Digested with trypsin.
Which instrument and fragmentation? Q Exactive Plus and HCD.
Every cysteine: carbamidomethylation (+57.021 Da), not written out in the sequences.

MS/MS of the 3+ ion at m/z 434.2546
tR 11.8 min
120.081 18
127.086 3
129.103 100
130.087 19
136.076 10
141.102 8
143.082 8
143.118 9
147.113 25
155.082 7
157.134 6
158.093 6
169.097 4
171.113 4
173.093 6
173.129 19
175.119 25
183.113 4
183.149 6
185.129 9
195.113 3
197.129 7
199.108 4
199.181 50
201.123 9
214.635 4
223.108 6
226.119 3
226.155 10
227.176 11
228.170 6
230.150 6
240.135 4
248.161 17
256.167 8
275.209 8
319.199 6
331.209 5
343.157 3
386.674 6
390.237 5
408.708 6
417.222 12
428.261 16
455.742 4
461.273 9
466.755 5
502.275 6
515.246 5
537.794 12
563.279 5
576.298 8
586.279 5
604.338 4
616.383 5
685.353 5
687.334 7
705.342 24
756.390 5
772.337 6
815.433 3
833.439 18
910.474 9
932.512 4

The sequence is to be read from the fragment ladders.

The precursor ion at m/z 434.2546 carries charge 3+, so its neutral mass is 1299.742 Da.

The y series goes from the C-terminus, and its starting value is water plus a proton (19.018):
y1 147.113: +128.095 = K
y2 248.161: +101.048 = T
y3 319.199: +71.038 = A
y4 390.237: +71.038 = A
y5 461.273: +71.036 = A
y6 576.298: +115.025 = D
y7 705.342: +129.044 = E
y8 833.439: +128.097 = K
y9 932.512: +99.073 = V
Last y -> MH+ (whole peptide): 368.24 = an unresolved gap

That gives (368.24 Da)VKEDAAATK; these steps do not settle the rest.

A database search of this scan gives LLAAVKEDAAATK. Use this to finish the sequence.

LLAA accounts for the 368.24 gap (calc. 368.242).
Its calculated mass is 1299.740 Da, and the precursor gives 1299.742.

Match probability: 99%
Peaks accounted for: y1-18 = 129.10 | a2 = 199.18 | y1 = 147.11 | y7 = 705.34 | y1-17 = 130.09 | y8 = 833.44 | y2 = 248.16 | y8^2 = 417.22 | y11^2 = 537.79 | b2 = 227.18 | y5 = 461.27 | internal LAA = 256.17 | y6 = 576.30 | y7-18 = 687.33 | y2-18 = 230.15 | y8-17^2 = 408.71 | y10^2 = 502.28 | y3 = 319.20 | y9^2 = 466.76 | y4 = 390.24 | y9 = 932.51 | y8-18 = 815.43